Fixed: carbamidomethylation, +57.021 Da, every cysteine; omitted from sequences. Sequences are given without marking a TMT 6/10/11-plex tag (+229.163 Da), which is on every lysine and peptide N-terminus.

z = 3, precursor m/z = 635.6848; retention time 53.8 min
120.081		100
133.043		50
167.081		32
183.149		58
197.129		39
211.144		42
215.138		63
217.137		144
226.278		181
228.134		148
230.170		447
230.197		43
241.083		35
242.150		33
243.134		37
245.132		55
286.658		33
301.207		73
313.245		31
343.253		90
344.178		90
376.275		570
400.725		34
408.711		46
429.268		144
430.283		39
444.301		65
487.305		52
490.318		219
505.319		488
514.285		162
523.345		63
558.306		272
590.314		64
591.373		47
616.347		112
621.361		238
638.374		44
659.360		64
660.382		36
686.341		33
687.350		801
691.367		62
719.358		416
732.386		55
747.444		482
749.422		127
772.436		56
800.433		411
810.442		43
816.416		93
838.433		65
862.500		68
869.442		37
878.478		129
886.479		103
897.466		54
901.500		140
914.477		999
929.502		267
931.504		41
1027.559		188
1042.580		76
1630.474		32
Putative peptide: AQEELNLMLEEK
Estimated confidence: firm
Other possibilities: none in contention
Modified residues: only the fixed ones | Error: -0.3 ppm | Explained intensity: 62% | From protein: Dynamin-binding protein (DNMBP, Q6XZF7) | Residues: 711-722 | Organism: Homo sapiens | Observed mass: 1904.033 Da
Annotation:
376.275  y1
505.319  y2
747.444  y4
878.478  y5
301.207  b1
429.268  b2
558.306  b3
687.350  b4
800.433  b5
914.477  b6
1027.559  b7
487.305  y2-H2O
616.347  y3-H2O
659.360  a4
772.436  a5
886.479  a6
215.138  internal-EL-CO
217.137  internal-LM-CO
228.134  internal-LN
243.134  internal-EL
245.132  internal-LM
230.170  intact tag

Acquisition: The sample was taken from Homo sapiens. Recorded for this sample: strain: SaOS-2; material: osteosarcoma cells; tmt mix: MST4 overexpression and empty vector control, three replicates each. Digestion: trypsin. Instrument used: Orbitrap Fusion. Fragmentation used: HCD.